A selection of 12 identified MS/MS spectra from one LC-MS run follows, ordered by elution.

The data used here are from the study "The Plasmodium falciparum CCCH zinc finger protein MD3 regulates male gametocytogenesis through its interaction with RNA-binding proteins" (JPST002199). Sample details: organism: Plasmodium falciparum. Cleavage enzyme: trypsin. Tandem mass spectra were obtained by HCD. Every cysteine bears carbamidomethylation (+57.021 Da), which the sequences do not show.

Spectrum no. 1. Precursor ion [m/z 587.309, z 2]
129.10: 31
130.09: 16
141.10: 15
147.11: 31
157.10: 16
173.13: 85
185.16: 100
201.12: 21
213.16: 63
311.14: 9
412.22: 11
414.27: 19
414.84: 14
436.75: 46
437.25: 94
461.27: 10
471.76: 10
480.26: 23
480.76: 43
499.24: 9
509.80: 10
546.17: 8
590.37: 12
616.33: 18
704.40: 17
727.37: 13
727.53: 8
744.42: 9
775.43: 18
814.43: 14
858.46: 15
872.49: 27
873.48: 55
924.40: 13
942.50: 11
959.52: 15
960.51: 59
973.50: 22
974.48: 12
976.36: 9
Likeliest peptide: SLDNKSDGPLK, near certain, 99%
Mods: none
Chemical formula: C49H84N14O19
Intensity explained: 26%
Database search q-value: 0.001
Annotation:
129.10: 31 (y1-H2O+)
130.09: 16 (y1-NH3+)
141.10: 15 (none)
147.11: 31 (y1+)
157.10: 16 (none)
173.13: 85 (a2+)
185.16: 100 (none)
201.12: 21 (b2+)
213.16: 63 (none)
311.14: 9 (none)
412.22: 11 (none)
414.27: 19 (y4+)
414.84: 14 (none)
436.75: 46 (none)
437.25: 94 (none)
461.27: 10 (none)
471.76: 10 (none)
480.26: 23 (none)
480.76: 43 (none)
499.24: 9 (none)
509.80: 10 (none)
546.17: 8 (none)
590.37: 12 (none)
616.33: 18 (y6+)
704.40: 17 (none)
727.37: 13 (none)
727.53: 8 (none)
744.42: 9 (y7+)
775.43: 18 (none)
814.43: 14 (none)
858.46: 15 (y8+)
872.49: 27 (none)
873.48: 55 (none)
924.40: 13 (none)
942.50: 11 (none)
959.52: 15 (none)
960.51: 59 (none)
973.50: 22 (y9+)
974.48: 12 (none)
976.36: 9 (none)
Probably mixed in: VLSPADKTNVK (2+, m/z 586.34): 213.16 -> b2+; 461.27 -> y4+; 704.40 -> y6+; 775.43 -> y7+; 872.49 -> y8+; 959.52 -> y9+

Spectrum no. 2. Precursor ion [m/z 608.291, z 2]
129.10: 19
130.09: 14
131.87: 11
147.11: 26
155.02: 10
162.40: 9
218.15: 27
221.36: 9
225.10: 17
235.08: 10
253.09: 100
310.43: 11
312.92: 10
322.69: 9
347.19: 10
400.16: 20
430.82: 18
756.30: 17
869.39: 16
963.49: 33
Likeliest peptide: DHFQNNIEAK, near certain, 99%
Mods: none
Chemical formula: C52H78N16O18
Intensity explained: 78%
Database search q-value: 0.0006
Annotation:
129.10: 19 (y1-H2O+)
130.09: 14 (y1-NH3+)
131.87: 11 (none)
147.11: 26 (y1+)
155.02: 10 (none)
162.40: 9 (none)
218.15: 27 (y2+)
221.36: 9 (none)
225.10: 17 (a2+)
235.08: 10 (b2-H2O+)
253.09: 100 (b2+)
310.43: 11 (none)
312.92: 10 (none)
322.69: 9 (none)
347.19: 10 (y3+)
400.16: 20 (b3+)
430.82: 18 (none)
756.30: 17 (b6+)
869.39: 16 (b7+)
963.49: 33 (y8+)

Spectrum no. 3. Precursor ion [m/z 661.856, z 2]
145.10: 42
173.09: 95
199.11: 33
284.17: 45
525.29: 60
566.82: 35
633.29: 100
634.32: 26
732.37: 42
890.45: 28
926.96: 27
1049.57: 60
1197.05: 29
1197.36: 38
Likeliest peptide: TATPEQAQLVHK, very likely, 90%
Mods: none
Chemical formula: C57H95N17O19
Intensity explained: 56%
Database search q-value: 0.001
Annotation:
145.10: 42 (a2+)
173.09: 95 (b2+)
199.11: 33 (internal TP)
284.17: 45 (y2+)
525.29: 60 (y9++)
566.82: 35 (y10-H2O++)
633.29: 100 (none)
634.32: 26 (none)
732.37: 42 (none)
890.45: 28 (none)
926.96: 27 (none)
1049.57: 60 (y9+)
1197.05: 29 (none)
1197.36: 38 (none)

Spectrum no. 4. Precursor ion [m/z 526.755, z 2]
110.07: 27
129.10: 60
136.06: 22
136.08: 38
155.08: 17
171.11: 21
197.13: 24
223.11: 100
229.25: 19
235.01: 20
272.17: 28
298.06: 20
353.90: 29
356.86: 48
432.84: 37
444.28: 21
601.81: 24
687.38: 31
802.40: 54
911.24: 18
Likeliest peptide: SYDNSTIPR, very likely, 90%
Mods: none
Chemical formula: C44H69N13O17
Intensity explained: 38%
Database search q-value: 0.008
Annotation:
110.07: 27 (none)
129.10: 60 (none)
136.06: 22 (none)
136.08: 38 (immonium Y)
155.08: 17 (none)
171.11: 21 (none)
197.13: 24 (none)
223.11: 100 (a2+)
229.25: 19 (none)
235.01: 20 (none)
272.17: 28 (y2+)
298.06: 20 (none)
353.90: 29 (none)
356.86: 48 (none)
432.84: 37 (none)
444.28: 21 (none)
601.81: 24 (none)
687.38: 31 (y6+)
802.40: 54 (y7+)
911.24: 18 (none)

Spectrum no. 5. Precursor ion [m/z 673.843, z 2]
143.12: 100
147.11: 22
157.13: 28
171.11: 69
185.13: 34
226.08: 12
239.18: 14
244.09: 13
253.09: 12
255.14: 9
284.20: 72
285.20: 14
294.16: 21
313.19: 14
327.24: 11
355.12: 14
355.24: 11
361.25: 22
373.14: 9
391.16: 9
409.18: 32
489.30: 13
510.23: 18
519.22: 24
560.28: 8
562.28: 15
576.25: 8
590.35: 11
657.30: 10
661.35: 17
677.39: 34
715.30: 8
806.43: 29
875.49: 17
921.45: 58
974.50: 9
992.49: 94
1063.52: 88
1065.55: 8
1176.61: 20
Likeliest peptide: ENEVTLVSNDVK, very likely, 90%
Mods: none
Chemical formula: C56H95N15O23
Intensity explained: 12%
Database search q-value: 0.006
Annotation:
143.12: 100 (none)
147.11: 22 (y1+)
157.13: 28 (none)
171.11: 69 (none)
185.13: 34 (none)
226.08: 12 (b2-H2O+)
239.18: 14 (none)
244.09: 13 (b2+)
253.09: 12 (none)
255.14: 9 (none)
284.20: 72 (none)
285.20: 14 (none)
294.16: 21 (none)
313.19: 14 (none)
327.24: 11 (none)
355.12: 14 (b3-H2O+)
355.24: 11 (none)
361.25: 22 (none)
373.14: 9 (b3+)
391.16: 9 (none)
409.18: 32 (none)
489.30: 13 (none)
510.23: 18 (none)
519.22: 24 (none)
560.28: 8 (none)
562.28: 15 (y5+)
576.25: 8 (none)
590.35: 11 (none)
657.30: 10 (none)
661.35: 17 (y6+)
677.39: 34 (none)
715.30: 8 (none)
806.43: 29 (none)
875.49: 17 (y8+)
921.45: 58 (none)
974.50: 9 (none)
992.49: 94 (none)
1063.52: 88 (none)
1065.55: 8 (none)
1176.61: 20 (none)
Probably mixed in: GILAADESTQTIK (2+, m/z 673.86): 171.11 -> b2+; 284.20 -> b3+; 355.24 -> b4+; 361.25 -> y3+; 489.30 -> y4+; 590.35 -> y5+; 677.39 -> y6+; 806.43 -> y7+; 921.45 -> y8+; 992.49 -> y9+; 1063.52 -> y10+; 1176.61 -> y11+

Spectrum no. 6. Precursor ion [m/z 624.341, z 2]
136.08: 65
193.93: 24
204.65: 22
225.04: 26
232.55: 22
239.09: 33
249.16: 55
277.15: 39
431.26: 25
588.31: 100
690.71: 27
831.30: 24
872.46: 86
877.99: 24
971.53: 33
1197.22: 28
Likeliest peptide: LYVGNIPGSATR, very likely, 90%
Mods: none
Chemical formula: C55H90N16O17
Intensity explained: 60%
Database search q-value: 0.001
Annotation:
136.08: 65 (immonium Y)
193.93: 24 (none)
204.65: 22 (none)
225.04: 26 (none)
232.55: 22 (none)
239.09: 33 (none)
249.16: 55 (a2+)
277.15: 39 (b2+)
431.26: 25 (none)
588.31: 100 (y6+)
690.71: 27 (none)
831.30: 24 (none)
872.46: 86 (y9+)
877.99: 24 (none)
971.53: 33 (y10+)
1197.22: 28 (none)

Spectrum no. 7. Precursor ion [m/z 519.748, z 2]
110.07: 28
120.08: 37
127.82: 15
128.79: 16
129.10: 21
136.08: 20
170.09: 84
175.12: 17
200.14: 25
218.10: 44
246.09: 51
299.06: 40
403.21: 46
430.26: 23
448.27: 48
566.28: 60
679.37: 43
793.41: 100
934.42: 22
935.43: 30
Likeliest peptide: NMNIYPMR, near certain, 99%
Mods: none
Chemical formula: C44H71N13O12S2
Intensity explained: 50%
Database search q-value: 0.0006
Annotation:
110.07: 28 (none)
120.08: 37 (none)
127.82: 15 (none)
128.79: 16 (none)
129.10: 21 (none)
136.08: 20 (immonium Y)
170.09: 84 (none)
175.12: 17 (y1+)
200.14: 25 (none)
218.10: 44 (a2+)
246.09: 51 (b2+)
299.06: 40 (none)
403.21: 46 (y3+)
430.26: 23 (none)
448.27: 48 (none)
566.28: 60 (y4+)
679.37: 43 (y5+)
793.41: 100 (y6+)
934.42: 22 (none)
935.43: 30 (none)

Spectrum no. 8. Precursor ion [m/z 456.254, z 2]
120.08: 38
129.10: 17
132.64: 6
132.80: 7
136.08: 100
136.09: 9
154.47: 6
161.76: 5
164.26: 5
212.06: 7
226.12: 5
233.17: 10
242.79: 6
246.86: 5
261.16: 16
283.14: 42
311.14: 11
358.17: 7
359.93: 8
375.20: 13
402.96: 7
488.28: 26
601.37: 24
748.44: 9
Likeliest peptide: YFILNNK, near certain, 99%
Mods: none
Chemical formula: C44H66N10O11
Intensity explained: 78%
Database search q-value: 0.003
Annotation:
120.08: 38 (immonium F)
129.10: 17 (y1-H2O+)
132.64: 6 (none)
132.80: 7 (none)
136.08: 100 (immonium Y)
136.09: 9 (none)
154.47: 6 (none)
161.76: 5 (none)
164.26: 5 (none)
212.06: 7 (none)
226.12: 5 (none)
233.17: 10 (none)
242.79: 6 (none)
246.86: 5 (none)
261.16: 16 (y2+)
283.14: 42 (a2+)
311.14: 11 (b2+)
358.17: 7 (y3-NH3+)
359.93: 8 (none)
375.20: 13 (y3+)
402.96: 7 (none)
488.28: 26 (y4+)
601.37: 24 (y5+)
748.44: 9 (y6+)

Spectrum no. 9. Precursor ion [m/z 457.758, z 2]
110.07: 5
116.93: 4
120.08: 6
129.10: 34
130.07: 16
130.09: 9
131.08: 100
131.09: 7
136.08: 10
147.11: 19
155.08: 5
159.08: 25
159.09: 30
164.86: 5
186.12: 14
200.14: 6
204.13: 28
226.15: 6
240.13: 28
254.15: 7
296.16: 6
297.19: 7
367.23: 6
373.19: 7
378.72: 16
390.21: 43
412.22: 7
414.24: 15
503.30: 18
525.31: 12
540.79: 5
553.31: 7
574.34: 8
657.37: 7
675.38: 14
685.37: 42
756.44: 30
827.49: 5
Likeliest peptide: SNPLLWGK, very likely, 95%
Mods: none
Chemical formula: C43H67N11O11
Intensity explained: 39%
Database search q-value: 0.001
Annotation:
110.07: 5 (none)
116.93: 4 (none)
120.08: 6 (none)
129.10: 34 (y1-H2O+)
130.07: 16 (none)
130.09: 9 (y1-NH3+)
131.08: 100 (none)
131.09: 7 (none)
136.08: 10 (none)
147.11: 19 (y1+)
155.08: 5 (none)
159.08: 25 (none)
159.09: 30 (immonium W)
164.86: 5 (none)
186.12: 14 (y2-H2O+)
200.14: 6 (none)
204.13: 28 (y2+)
226.15: 6 (none)
240.13: 28 (none)
254.15: 7 (none)
296.16: 6 (none)
297.19: 7 (none)
367.23: 6 (none)
373.19: 7 (y3-NH3+)
378.72: 16 (none)
390.21: 43 (y3+)
412.22: 7 (b4+)
414.24: 15 (y7++)
503.30: 18 (y4+)
525.31: 12 (b5+)
540.79: 5 (none)
553.31: 7 (none)
574.34: 8 (none)
657.37: 7 (none)
675.38: 14 (none)
685.37: 42 (none)
756.44: 30 (none)
827.49: 5 (y7+)

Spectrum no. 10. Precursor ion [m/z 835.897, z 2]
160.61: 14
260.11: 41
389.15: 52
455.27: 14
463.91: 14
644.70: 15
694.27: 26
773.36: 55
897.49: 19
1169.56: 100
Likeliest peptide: MQELPEAVPTGDMPR, very likely, 90%
Mods: none
Chemical formula: C70H115N19O24S2
Intensity explained: 71%
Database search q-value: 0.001
Annotation:
160.61: 14 (none)
260.11: 41 (b2+)
389.15: 52 (b3+)
455.27: 14 (none)
463.91: 14 (none)
644.70: 15 (none)
694.27: 26 (none)
773.36: 55 (y7+)
897.49: 19 (none)
1169.56: 100 (y11+)

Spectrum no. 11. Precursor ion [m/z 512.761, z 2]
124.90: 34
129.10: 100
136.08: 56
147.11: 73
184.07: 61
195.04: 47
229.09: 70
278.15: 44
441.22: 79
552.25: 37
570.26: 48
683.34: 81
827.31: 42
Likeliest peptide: NNLLEYMK, near certain, 99%
Mods: none
Chemical formula: C45H73N11O14S
Intensity explained: 76%
Annotation:
124.90: 34 (none)
129.10: 100 (y1-H2O+)
136.08: 56 (immonium Y)
147.11: 73 (y1+)
184.07: 61 (none)
195.04: 47 (none)
229.09: 70 (b2+)
278.15: 44 (y2+)
441.22: 79 (y3+)
552.25: 37 (y4-H2O+)
570.26: 48 (y4+)
683.34: 81 (y5+)
827.31: 42 (none)

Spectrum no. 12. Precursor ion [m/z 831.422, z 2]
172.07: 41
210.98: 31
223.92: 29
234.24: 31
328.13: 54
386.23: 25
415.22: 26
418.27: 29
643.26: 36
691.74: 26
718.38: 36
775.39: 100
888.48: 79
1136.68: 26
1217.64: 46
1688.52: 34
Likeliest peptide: NGSSVDTLLGANDSALK, very likely, 90%
Mods: none
Chemical formula: C68H116N20O28
Intensity explained: 65%
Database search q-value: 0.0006
Annotation:
172.07: 41 (b2+)
210.98: 31 (none)
223.92: 29 (none)
234.24: 31 (none)
328.13: 54 (b4-H2O+)
386.23: 25 (none)
415.22: 26 (none)
418.27: 29 (y4+)
643.26: 36 (b7-H2O+)
691.74: 26 (none)
718.38: 36 (y7+)
775.39: 100 (y8+)
888.48: 79 (y9+)
1136.68: 26 (none)
1217.64: 46 (y12+)
1688.52: 34 (none)